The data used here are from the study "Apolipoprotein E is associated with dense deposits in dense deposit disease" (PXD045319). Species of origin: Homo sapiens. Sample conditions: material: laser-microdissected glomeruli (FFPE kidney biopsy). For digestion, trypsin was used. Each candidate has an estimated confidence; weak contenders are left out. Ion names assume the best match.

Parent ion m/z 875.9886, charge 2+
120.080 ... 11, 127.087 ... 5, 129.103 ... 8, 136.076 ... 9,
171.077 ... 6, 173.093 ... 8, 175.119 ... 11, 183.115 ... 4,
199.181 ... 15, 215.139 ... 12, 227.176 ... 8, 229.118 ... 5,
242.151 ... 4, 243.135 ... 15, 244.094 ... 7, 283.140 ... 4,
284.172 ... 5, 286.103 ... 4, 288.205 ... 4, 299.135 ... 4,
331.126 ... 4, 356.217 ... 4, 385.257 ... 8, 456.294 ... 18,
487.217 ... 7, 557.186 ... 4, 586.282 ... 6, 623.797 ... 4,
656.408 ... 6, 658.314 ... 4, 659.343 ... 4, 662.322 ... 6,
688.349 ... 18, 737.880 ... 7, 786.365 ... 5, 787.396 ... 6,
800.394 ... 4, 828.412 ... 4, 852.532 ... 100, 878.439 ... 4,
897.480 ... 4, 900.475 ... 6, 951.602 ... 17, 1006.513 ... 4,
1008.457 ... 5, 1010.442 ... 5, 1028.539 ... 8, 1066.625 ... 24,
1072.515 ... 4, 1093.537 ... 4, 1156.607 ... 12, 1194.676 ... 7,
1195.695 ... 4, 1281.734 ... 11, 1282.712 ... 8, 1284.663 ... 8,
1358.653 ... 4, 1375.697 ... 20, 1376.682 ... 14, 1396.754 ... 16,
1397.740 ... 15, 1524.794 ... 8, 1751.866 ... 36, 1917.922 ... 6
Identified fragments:
y1 +R	175.119
y2 +L	288.205
y3 +P	385.257
y4 +A	456.294
y6 +TV	656.408
y8 +PV	852.532
y9 +V	951.602
y10 +D	1066.625
y11 +Q	1194.676
y12 +S	1281.734
y13 +D	1396.754
y14 +Q	1524.794
b2 +LL	227.176
b7	800.394
a2	199.181
internal LQ	242.151
internal QD	244.094
internal QDS	331.126
Candidate: LLQDSQDVPVTVAPLR
How sure: 99%
Elemental formula: C77H131N21O25 | Monoisotopic mass: 1749.9625 Da | Explained intensity: 44% | Bonds covered: 12 of 15 | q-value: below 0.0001 | Protein: ALS2 C-terminal-like protein (ALS2CL, Q60I27) | Position in protein: 232-247 | Taxon: Homo sapiens | Order not fixed by the main ion series: P9-V10, T11-V12